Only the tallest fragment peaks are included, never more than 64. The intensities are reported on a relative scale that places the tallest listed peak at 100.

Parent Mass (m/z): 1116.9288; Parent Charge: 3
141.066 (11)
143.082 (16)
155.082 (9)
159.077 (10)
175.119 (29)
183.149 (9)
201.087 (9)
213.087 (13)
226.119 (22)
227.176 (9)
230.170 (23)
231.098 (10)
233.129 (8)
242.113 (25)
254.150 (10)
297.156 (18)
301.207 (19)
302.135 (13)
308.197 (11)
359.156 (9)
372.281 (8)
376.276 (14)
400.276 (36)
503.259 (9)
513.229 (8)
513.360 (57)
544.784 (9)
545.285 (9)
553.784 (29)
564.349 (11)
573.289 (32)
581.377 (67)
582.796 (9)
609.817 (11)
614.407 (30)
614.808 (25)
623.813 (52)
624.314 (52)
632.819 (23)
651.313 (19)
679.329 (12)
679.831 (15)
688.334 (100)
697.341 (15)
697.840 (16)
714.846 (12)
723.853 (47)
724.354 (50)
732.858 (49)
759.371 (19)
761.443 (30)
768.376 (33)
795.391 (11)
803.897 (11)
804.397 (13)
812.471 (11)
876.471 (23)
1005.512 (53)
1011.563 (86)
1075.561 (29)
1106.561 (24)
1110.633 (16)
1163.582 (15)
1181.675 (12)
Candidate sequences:
1. (+229.16)-AVLTM(+15.99)DETGTEAAAATVLLAVPYSM(+15.99)PPIVR, highly likely, 90%
Chemical formula: C145[13C]4H247N34[15N]O47S2
Mass error: +2.6 ppm
Backbone bonds with an ion: 12 of 29
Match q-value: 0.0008
Organism: Mus musculus
Annotation:
141.066 (11) <?>
143.082 (16) <?>
155.082 (9) <?>
159.077 (10) <?>
175.119 (29) <y1>
183.149 (9) <?>
201.087 (9) <?>
213.087 (13) <?>
226.119 (22) <?>
227.176 (9) <?>
230.170 (23) <whole tag>
231.098 (10) <?>
233.129 (8) <?>
242.113 (25) <?>
254.150 (10) <?>
297.156 (18) <?>
301.207 (19) <b1>
302.135 (13) <int TEA>
308.197 (11) <int PPI>
359.156 (9) <int GTEA>
372.281 (8) <a2>
376.276 (14) <?>
400.276 (36) <b2>
503.259 (9) <?>
513.229 (8) <?>
513.360 (57) <b3>
544.784 (9) <?>
545.285 (9) <?>
553.784 (29) <?>
564.349 (11) <y5-NH3>
573.289 (32) <?>
581.377 (67) <y5>
582.796 (9) <?>
609.817 (11) <?>
614.407 (30) <b4>
614.808 (25) <?>
623.813 (52) <?>
624.314 (52) <?>
632.819 (23) <?>
651.313 (19) <?>
679.329 (12) <?>
679.831 (15) <?>
688.334 (100) <?>
697.341 (15) <?>
697.840 (16) <?>
714.846 (12) <?>
723.853 (47) <?>
724.354 (50) <?>
732.858 (49) <?>
759.371 (19) <?>
761.443 (30) <b5>
768.376 (33) <?>
795.391 (11) <?>
803.897 (11) <?>
804.397 (13) <?>
812.471 (11) <b6-CH4SO>
876.471 (23) <b6>
1005.512 (53) <b7>
1011.563 (86) <y9-CH4SO>
1075.561 (29) <y9>
1106.561 (24) <b8>
1110.633 (16) <y10-CH4SO>
1163.582 (15) <b9>
1181.675 (12) <y11-CH4SO>

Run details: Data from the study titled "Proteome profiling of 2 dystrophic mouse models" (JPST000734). Sampled organism(s): Mus musculus. Conditions of this sample: strain: C57BL/6 background; material: tibialis anterior muscle; health: mixed: healthy and Duchenne muscular dystrophy models; time: 80 weeks of age; multiplexed genotypes: wild type, mdx, mdx52 (3 mice each); fraction: IEF fraction 25. The protease used was trypsin. These are HCD spectra acquired on Q Exactive.